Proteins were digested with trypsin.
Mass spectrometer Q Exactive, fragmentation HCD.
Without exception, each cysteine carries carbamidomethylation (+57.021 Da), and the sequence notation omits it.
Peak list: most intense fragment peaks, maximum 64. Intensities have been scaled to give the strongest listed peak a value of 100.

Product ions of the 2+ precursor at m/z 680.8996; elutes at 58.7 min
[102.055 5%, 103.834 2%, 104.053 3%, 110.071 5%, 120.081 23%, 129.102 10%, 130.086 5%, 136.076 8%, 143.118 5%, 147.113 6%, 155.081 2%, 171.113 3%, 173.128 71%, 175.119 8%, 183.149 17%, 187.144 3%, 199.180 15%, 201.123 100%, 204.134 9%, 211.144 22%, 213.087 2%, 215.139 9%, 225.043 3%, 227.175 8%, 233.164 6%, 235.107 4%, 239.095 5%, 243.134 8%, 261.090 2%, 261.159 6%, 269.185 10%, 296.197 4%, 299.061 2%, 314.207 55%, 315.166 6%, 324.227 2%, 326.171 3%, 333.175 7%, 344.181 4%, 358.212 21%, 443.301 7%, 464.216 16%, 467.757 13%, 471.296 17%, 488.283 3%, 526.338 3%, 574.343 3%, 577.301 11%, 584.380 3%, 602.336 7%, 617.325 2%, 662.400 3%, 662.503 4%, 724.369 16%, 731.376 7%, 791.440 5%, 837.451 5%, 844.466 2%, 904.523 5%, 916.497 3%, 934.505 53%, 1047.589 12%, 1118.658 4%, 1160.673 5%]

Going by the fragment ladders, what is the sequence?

With m/z 680.8996 and charge 2+, the precursor has a neutral mass of 1359.785 Da.

In the y series, reading runs from the C-terminus and begins at water plus a proton (19.018):
y1 147.113: +128.095 = K
y2 204.134: +57.021 = G
y3 333.175: +129.041 = E
y4 464.216: +131.041 = M
y5 577.301: +113.085 = L/I
y6 724.369: +147.068 = F
y7 837.451: +113.082 = L/I
y8 934.505: +97.054 = P
y9 1047.589: +113.084 = L/I
y10 1160.673: +113.084 = L/I
From the end of the y ladder to the whole peptide (MH+): 200.12 = a gap consistent with L/I + S, or T + V

b-ion series, N-terminus onward, starting at 1.007 (a proton):
b2 201.123: +200.116 = a gap consistent with L/I + S, or T + V
b3 314.207: +113.084 = L/I

The steps fix <gap 200.116>LLPLFLMEGK, where a mass stands for residues that they leave open. Read L as L or I.

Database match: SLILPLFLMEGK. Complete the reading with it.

SL weighs 200.116, for the gap of 200.116.
The whole peptide comes to 1359.784 Da, against 1359.785 measured.

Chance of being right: 0.99
Fragment matches:
| m/z | ion |
|---|---|
| 147.113 | y1 |
| 204.134 | y2 |
| 333.175 | y3 |
| 464.216 | y4 |
| 577.301 | y5 |
| 724.369 | y6 |
| 837.451 | y7 |
| 934.505 | y8 |
| 467.757 | y8 2+ |
| 1047.589 | y9 |
| 1160.673 | y10 |
| 201.123 | b2 |
| 314.207 | b3 |
| 129.102 | y1-H2O |
| 130.086 | y1-NH3 |
| 315.166 | y3-H2O |
| 916.497 | y8-H2O |
| 296.197 | b3-H2O |
| 173.128 | a2 |
| 183.149 | int(LP-CO) |
| 199.180 | int(LI-CO) |
| 211.144 | int(LP) |
| 227.175 | int(LI) |
| 233.164 | int(LF-CO) |
| 261.090 | int(ME) |
| 261.159 | int(LF) |
| 324.227 | int(ILP) |
| 358.212 | int(PLF) |
| 471.296 | int(LPLF) |
| 602.336 | int(PLFLM) |
| 731.376 | int(PLFLME) |
| 102.055 | imm E |
| 104.053 | imm M |
| 120.081 | imm F |